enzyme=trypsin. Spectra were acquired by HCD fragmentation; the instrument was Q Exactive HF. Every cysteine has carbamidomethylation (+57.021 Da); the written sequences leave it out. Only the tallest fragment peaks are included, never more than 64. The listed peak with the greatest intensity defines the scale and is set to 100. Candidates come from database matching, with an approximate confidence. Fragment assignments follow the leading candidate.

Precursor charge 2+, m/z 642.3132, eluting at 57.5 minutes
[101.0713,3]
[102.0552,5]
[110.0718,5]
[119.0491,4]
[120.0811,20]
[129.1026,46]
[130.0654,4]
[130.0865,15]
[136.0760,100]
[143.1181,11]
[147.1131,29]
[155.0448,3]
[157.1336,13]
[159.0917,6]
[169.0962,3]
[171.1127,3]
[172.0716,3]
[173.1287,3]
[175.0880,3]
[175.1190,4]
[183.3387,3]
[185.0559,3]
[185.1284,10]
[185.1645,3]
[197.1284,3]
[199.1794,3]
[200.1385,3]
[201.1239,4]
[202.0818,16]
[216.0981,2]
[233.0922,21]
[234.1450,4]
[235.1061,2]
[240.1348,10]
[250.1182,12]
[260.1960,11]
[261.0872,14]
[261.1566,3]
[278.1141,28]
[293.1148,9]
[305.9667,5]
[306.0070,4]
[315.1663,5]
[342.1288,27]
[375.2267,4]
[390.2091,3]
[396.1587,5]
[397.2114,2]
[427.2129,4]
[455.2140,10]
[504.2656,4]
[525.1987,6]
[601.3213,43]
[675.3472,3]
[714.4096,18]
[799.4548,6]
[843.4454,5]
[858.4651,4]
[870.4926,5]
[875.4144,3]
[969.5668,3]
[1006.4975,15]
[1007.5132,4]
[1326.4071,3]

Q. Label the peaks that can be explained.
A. y1 147.1131, y2 260.1960, y3 375.2267, y4 504.2656, y5 601.3213, y6 714.4096, y7 843.4454, y8 1006.4975, b2 278.1141, y1-H2O 129.1026, y1-NH3 130.0865, b2-NH3 261.0872, a2 250.1182, internal-YE 293.1148, internal-PED 342.1288, internal-LPED 455.2140, immonium E 102.0552, immonium Y 136.0760

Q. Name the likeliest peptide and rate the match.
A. YNYELPEDIK, 0.99

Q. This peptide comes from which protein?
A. Phospholipase, patatin family (CD630_03300, Q18D71), residues 193 to 202.

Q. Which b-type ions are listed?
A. b2.

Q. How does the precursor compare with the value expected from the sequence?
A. Referenced to the computed m/z of 642.3113, the error is +2.9 ppm.